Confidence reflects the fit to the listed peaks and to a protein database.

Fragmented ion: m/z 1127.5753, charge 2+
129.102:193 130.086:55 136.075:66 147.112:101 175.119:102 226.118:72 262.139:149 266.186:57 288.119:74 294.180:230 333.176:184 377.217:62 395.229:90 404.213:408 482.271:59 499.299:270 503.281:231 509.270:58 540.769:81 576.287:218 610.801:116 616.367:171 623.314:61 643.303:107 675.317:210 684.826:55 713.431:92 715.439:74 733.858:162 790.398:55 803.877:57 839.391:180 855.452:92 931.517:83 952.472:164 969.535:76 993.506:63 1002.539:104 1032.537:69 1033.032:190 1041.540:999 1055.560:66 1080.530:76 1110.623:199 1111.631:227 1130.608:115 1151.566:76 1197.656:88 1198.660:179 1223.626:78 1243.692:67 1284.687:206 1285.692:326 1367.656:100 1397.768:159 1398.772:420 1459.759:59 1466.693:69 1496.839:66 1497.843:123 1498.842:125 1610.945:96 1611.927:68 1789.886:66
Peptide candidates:
  TAPPVTNNSEIQASEVLVAADK, probability 99%
Theoretical neutral mass: 2253.1489 Da | Precursor mass error: -5.7 ppm | Backbone bonds with an ion: 13 of 21 | Source protein: Msx2-interacting protein (SPEN, Q96T58) | Taxon: Homo sapiens | Observed mass: 2253.136 Da | Order not shown by the fragments: T1-A2, P3-N8, S9-E10, S14-E15
Peak labels:
- 147.112: y(1)
- 262.139: y(2)
- 333.176: y(3)
- 404.213: y(4)
- 503.281: y(5)
- 616.367: y(6)
- 715.439: y(7)
- 931.517: y(9)
- 1002.539: y(10)
- 1130.608: y(11)
- 1243.692: y(12)
- 1459.759: y(14)
- 1041.540: y(20)++
- 129.102: y(1)-H2O
- 130.086: y(1)-NH3
- 1032.537: y(20)-H2O++
- 1033.032: y(20)-NH3++
- 288.119: internal-ASE
- 294.180: internal-PPV
- 395.229: internal-PPVT
- 509.270: internal-PPVTN
- 623.314: internal-PPVTNN

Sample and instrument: The sample originates from Homo sapiens. The sample: strain: Flp-In 293 T-REx; material: cells; genotype: BirA*-GR3KR SUMOylation-deficient glucocorticoid receptor (K277,293,703R), tetracycline-inducible; treatment: dexamethasone; time: 6 h; extract: Strep-Tactin biotin pull-down. Cleavage enzyme: trypsin. Fragmentation was carried out by HCD, with LTQ Orbitrap Elite as the instrument.